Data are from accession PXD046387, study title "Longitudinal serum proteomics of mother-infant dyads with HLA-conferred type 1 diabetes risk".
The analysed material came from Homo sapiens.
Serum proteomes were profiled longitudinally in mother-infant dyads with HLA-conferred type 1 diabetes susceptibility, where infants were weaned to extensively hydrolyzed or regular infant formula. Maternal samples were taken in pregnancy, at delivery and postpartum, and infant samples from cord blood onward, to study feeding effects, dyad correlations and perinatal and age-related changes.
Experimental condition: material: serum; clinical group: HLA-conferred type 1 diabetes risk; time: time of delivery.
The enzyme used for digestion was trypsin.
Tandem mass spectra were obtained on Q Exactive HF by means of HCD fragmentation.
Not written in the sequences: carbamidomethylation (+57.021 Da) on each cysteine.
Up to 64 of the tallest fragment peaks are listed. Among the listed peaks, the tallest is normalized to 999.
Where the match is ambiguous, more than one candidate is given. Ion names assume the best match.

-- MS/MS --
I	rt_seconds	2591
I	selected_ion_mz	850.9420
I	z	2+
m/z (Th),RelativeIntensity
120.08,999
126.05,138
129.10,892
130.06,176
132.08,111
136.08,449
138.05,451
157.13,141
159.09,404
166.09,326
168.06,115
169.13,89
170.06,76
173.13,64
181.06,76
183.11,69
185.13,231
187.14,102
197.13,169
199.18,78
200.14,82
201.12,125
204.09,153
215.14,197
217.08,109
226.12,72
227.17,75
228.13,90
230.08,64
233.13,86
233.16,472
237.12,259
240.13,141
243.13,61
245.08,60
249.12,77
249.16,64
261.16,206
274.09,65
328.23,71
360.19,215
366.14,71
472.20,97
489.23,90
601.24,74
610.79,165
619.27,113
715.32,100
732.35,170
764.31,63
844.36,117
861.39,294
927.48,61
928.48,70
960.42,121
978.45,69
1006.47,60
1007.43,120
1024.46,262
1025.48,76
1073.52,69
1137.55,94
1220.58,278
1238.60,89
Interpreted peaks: 120.08: immonium F, 136.08: immonium Y, 157.13: int IA-CO, 166.09: y_1, 185.13: int IA, 187.14: int IT-CO, 197.13: int IT-H2O, 199.18: int II-CO, 200.14: int NI-CO, 215.14: int IT, 217.08: int ED-CO, 227.17: int II, 228.13: int NI, 230.08: int DN, 233.16: a_2, 237.12: y_2, 243.13: int IE, 245.08: int ED, 261.16: b_2, 472.20: int IEDN, 619.27: b_5, 715.32: b_6-NH3, 732.35: b_6, 844.36: b_7-NH3, 861.39: b_7, 1007.43: b_8-NH3, 1024.46: b_8, 1137.55: b_9, 1220.58: b_10-H2O, 1238.60: b_10
Peptide call: FIEDNIEYITIIAF
Confidence: 99%
Not ruled out: none found
Mods: none | Molecular formula: C82H121N15O24 | Precursor error: -0.8 ppm | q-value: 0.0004 | Organism: Homo sapiens | Peptide ends: one end was not made by the enzyme | Order taken from the database: F1-I2, E3-N5